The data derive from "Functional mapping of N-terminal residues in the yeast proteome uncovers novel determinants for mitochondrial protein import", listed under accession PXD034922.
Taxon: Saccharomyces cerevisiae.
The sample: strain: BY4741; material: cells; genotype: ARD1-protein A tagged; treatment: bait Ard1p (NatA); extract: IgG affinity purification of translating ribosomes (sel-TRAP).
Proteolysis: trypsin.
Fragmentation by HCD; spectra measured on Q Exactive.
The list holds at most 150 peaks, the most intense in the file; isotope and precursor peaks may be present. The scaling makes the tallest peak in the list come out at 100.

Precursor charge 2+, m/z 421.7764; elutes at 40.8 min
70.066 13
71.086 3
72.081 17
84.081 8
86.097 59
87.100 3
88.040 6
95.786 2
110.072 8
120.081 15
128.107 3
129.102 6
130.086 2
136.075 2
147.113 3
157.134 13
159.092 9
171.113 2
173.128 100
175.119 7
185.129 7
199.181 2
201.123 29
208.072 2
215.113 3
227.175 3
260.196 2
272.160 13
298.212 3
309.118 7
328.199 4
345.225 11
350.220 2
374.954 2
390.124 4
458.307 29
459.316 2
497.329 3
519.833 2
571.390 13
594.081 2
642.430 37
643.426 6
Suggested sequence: SIAIIIGR
Match probability: 99%
PTMs: none; Molecular formula: C38H71N11O10; Backbone bonds with an ion: 5 of 7; Order not fixed by the main ion series: S1-I2, I6-G7
Fragment assignments:
173.128 → a2
86.097 → immonium L/I
642.430 → y6
201.123 → b2
458.307 → y4
272.160 → b3
571.390 → y5
157.134 → internal-IA-CO
345.225 → y3
175.119 → y1
185.129 → internal-IA
328.199 → y3-NH3
227.175 → internal-II
87.100 → immonium L/I M+1
215.113 → y2-NH3
298.212 → internal-IAI
171.113 → internal-IG
199.181 → internal-II-CO